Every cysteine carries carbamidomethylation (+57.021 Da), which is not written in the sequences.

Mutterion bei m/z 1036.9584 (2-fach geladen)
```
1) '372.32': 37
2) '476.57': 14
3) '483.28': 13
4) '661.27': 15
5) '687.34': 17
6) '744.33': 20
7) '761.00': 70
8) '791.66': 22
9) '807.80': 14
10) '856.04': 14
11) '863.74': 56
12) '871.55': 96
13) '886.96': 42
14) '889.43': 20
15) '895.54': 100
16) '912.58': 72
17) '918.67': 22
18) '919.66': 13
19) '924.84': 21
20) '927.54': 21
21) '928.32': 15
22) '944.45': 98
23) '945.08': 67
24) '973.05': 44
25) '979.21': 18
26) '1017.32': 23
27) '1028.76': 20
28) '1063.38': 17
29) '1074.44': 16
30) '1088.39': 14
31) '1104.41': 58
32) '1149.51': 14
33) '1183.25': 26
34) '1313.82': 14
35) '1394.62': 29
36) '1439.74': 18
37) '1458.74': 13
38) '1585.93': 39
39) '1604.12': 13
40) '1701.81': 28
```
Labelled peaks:
372.32  y4
687.34  y7
871.55  y9
1394.62  y14
944.45  y19++
1074.44  b11
1701.81  b17
761.00  y16-H3PO4++
895.54  y19-H3PO4++
661.27  b7-H2O
1104.41  b12-H3PO4
Matches:
* GQPGDGS(ph)GPLQQPSPAM(ox)PGAK, probable, 90%
Modified residues: phosphorylation on S7 and oxidation on M17; Intensity explained: 44%; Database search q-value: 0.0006; Order not fixed by the main ion series: G1-Q2, P3-S7, G8-Q11, P13-S14, P15-M17, P18-K21

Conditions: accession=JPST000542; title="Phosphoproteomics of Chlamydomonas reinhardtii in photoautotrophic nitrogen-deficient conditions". Sample details: organism: Chlamydomonas reinhardtii; material: cells; genotype: wild type; medium: photoautotrophic, nitrogen-deficient, air with 5% CO2. The sample was digested using trypsin. Recorded on LTQ Orbitrap. Fragment m/z values are accurate only to about 0.5.